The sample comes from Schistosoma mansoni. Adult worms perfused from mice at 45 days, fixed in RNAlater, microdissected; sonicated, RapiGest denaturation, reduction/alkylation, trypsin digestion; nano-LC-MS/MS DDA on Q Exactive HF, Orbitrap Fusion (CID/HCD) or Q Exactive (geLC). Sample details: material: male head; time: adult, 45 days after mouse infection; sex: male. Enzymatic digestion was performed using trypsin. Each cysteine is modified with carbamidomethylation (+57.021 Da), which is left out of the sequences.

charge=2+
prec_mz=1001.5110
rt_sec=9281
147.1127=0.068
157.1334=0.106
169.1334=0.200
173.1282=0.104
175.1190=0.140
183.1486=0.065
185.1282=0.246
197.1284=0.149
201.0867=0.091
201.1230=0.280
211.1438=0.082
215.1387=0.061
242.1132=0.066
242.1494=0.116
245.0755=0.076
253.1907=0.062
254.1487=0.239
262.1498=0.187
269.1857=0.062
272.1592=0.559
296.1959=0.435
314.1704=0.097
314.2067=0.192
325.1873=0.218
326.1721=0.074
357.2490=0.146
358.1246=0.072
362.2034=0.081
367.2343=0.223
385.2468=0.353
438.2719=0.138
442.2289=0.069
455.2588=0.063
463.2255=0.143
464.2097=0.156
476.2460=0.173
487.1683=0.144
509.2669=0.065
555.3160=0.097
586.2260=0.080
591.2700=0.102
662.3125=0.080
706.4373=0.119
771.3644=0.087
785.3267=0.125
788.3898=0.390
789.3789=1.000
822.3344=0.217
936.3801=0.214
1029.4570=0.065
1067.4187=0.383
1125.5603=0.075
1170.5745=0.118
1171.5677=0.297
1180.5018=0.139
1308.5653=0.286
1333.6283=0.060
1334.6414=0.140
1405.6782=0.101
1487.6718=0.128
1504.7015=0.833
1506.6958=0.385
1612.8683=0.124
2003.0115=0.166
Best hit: ISLALPVGAIMNCADNSGAK
P(correct): 0.99
Chemical formula: C84H144N24O28S2
Matched intensity: 49%
Bonds covered: 14 of 19
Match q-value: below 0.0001
Protein's organism: Schistosoma mansoni
Peak labels: 147.11 (y1) | 173.13 (a2) | 201.12 (b2) | 242.15 (int GAI) | 254.15 (int PVG) | 272.16 (int SLA) | 296.20 (b3-H2O) | 314.21 (b3) | 325.19 (int PVGA) | 357.25 (a4) | 362.20 (y4) | 367.23 (b4-H2O) | 385.25 (b4) | 438.27 (int PVGAI) | 476.25 (y5) | 591.27 (y6) | 662.31 (y7) | 822.33 (y8) | 936.38 (y9) | 1067.42 (y10) | 1180.50 (y11) | 1308.57 (y13) | 1487.67 (y15-NH3) | 1504.70 (y15)